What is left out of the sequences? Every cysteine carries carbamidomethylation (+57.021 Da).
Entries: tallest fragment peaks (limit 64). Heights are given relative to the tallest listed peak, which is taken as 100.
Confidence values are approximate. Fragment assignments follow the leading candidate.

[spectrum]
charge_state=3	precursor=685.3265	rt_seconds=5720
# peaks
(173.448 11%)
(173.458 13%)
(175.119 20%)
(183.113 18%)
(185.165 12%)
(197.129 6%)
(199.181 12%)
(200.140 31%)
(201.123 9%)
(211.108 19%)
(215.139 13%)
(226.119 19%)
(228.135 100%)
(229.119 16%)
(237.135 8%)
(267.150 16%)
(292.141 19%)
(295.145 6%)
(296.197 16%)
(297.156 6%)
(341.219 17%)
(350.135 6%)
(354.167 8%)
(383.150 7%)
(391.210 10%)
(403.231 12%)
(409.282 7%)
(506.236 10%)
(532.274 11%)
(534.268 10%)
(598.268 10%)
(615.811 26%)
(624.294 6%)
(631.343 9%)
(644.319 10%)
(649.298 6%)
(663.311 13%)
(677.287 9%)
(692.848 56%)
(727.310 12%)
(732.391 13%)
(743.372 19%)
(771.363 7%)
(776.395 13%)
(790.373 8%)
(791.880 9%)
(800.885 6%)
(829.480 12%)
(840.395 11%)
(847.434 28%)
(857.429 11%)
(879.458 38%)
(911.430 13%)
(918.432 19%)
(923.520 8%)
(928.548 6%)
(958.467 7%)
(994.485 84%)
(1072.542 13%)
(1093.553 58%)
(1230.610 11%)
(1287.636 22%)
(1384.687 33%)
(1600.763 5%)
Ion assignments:
175.12 → y1
598.27 → y4
727.31 → y5
840.40 → y6
911.43 → y7
295.15 → b2
677.29 → b5
790.37 → b6
918.43 → b7
534.27 → y4-CH4SO
663.31 → y5-CH4SO
776.40 → y6-CH4SO
847.43 → y7-CH4SO
1072.54 → y9-CH4SO
624.29 → y10-NH3(2+)
267.15 → a2
649.30 → a5
Suggested sequence: FFMNHLQPQALEFM(+15.99)ER, probability 90%
Theoretical neutral mass: 2052.9550 Da; Mass error: +1.3 ppm; Bonds covered: 9 of 15; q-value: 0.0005; Source protein: Putative glycolate oxidase, subunit GlcD (glcD, D5REL4); Residues: 246-261; Precursor neutral mass: 2052.958 Da; Order taken from the database: M3-H5, P8-Q9, F13-E15

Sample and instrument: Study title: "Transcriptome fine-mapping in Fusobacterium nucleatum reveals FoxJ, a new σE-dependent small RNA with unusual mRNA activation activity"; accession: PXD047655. The specimen is from Fusobacterium nucleatum subsp. nucleatum ATCC 23726. Sample conditions: strain: ATCC 23726; material: cells; genome: NZ_CP028109.1. Protease used: trypsin. The peptide ions were fragmented by HCD; the mass spectrometer was Orbitrap Fusion.